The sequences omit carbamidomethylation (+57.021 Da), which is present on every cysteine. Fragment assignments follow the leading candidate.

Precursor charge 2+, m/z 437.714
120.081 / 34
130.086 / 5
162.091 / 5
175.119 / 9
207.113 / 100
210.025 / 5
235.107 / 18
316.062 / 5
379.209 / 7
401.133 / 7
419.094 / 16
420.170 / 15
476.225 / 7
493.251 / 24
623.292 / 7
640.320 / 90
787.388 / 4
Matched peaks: 120.081: Imm-F; 175.119: y1; 207.113: a2; 235.107: b2; 379.209: y3; 476.225: y4-NH3; 493.251: y4; 623.292: y5-NH3; 640.320: y5; 787.388: y6
Leading candidate: SFFNGFR
Confidence: firm, 99%
PTMs: none
Formula: C42H55N11O10
Monoisotopic mass: 873.4133 Da
Intensity explained: 84%
Bonds covered: 5 of 6
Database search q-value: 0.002
Neutral mass: 873.413 Da

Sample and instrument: Experimental condition: material: biological traces on historical clothing; extract: SDS-PAGE single band, trypsin digest. Peptides were produced with trypsin as the protease. The mass spectrometer used for acquisition was Orbitrap Astral.